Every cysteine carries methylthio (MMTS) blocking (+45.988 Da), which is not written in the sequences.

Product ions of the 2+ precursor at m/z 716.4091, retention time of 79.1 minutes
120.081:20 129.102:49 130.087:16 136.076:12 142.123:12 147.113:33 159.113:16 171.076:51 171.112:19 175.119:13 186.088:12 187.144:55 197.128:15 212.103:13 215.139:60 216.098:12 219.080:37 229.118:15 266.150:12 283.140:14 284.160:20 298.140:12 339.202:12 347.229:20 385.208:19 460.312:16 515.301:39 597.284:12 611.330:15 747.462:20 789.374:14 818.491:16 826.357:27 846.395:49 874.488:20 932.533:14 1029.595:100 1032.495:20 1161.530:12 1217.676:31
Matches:
1. ITSTPNASTVITVK, 99%
Mods: none; Chemical formula: C62H110N16O22; Calculated mass: 1430.7981 Da; Error: +3.9 ppm; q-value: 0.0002; Protein's organism: Saccharomyces cerevisiae; Neutral mass: 1430.804 Da; Order taken from the database: I1-T2, S3-T4, S8-V10, T12-V13
Labelled peaks: {"129.10": "y1-H2O", "130.09": "y1-NH3", "147.11": "y1", "186.09": "int. NA", "187.14": "a2", "197.13": "b2-H2O", "212.10": "int. PN", "215.14": "b2", "283.14": "int. PNA", "284.16": "b3-H2O", "347.23": "y3", "385.21": "b4-H2O", "460.31": "y4", "515.30": "y10++", "597.28": "b6-NH3", "747.46": "y7", "818.49": "y8", "932.53": "y9", "1029.60": "y10", "1217.68": "y12"}

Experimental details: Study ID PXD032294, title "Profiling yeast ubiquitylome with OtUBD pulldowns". The material is from Saccharomyces cerevisiae. Sample conditions: material: whole cell lysate, affinity pulldown eluate; medium: YPD; time: mid-exponential phase. Enzyme: trypsin. Mass spectrometer: Q Exactive.